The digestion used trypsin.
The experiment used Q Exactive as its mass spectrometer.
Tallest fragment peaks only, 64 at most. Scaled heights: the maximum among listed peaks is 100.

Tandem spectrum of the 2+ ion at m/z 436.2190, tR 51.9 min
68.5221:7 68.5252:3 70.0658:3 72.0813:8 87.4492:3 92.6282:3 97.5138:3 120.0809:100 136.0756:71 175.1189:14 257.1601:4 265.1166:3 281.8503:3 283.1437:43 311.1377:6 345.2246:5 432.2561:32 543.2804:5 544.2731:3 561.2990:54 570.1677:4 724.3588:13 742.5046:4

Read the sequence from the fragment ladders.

The 2+ precursor at m/z 436.2190 corresponds to a neutral mass of 870.423 Da.

y fragments, read from the C-terminus, starting with one water and one proton (19.018):
y1 175.1189: +156.1011 = R
y3 345.2246: +170.1057 = perhaps A + V, or G + L/I (order unknown)
y4 432.2561: +87.0315 = S
y5 561.2990: +129.0429 = E
y6 724.3588: +163.0598 = Y
Delta mass, final y ion to intact peptide (MH+): 147.07 = F

From these steps alone: FYES(170.1057 Da)R.

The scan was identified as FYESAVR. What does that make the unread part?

170.1057 = AV (calculated 170.106)
Total: 870.424 Da calculated, 870.423 Da from the precursor.

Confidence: 99%
Fragment assignments:
- 175.1189: y1+
- 345.2246: y3+
- 432.2561: y4+
- 561.2990: y5+
- 724.3588: y6+
- 311.1377: b2+
- 257.1601: y2-NH3+
- 544.2731: y5-NH3+
- 283.1437: a2+
- 72.0813: imm. V
- 120.0809: imm. F
- 136.0756: imm. Y